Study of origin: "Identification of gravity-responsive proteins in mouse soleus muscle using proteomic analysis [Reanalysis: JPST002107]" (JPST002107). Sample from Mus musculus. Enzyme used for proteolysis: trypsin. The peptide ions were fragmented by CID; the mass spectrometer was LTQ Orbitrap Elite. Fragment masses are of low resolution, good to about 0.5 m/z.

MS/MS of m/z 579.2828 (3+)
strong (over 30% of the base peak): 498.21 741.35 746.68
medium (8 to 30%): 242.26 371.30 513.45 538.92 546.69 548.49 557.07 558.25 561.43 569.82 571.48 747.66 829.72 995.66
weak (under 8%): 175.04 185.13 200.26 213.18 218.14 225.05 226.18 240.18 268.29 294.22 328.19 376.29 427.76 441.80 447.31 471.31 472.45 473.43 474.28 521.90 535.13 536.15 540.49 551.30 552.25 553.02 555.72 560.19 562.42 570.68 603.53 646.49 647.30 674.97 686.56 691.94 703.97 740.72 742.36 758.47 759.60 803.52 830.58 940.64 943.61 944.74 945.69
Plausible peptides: {"QNKAEGLGM[Oxidation]VTEEGTR": 0.95}
Mass error: +3.4 ppm
Explained intensity: 35%
Cleavages seen: 4 of 15
Protein: Ryanodine receptor 3 (Ryr3, A0A140LJF7)
Location: 3695-3710
Protein's organism: Mus musculus
Order taken from the database: Q1-K3, A4-E5, G6-L7, G8-M9, V10-R16
Labelled peaks: 371.30 b(3), 473.43 b(9) 2+, 498.21 y(9) 2+, 571.48 b(5), 741.35 b(7), 742.36 b(7) isotope, 945.69 b(9), 995.66 y(9)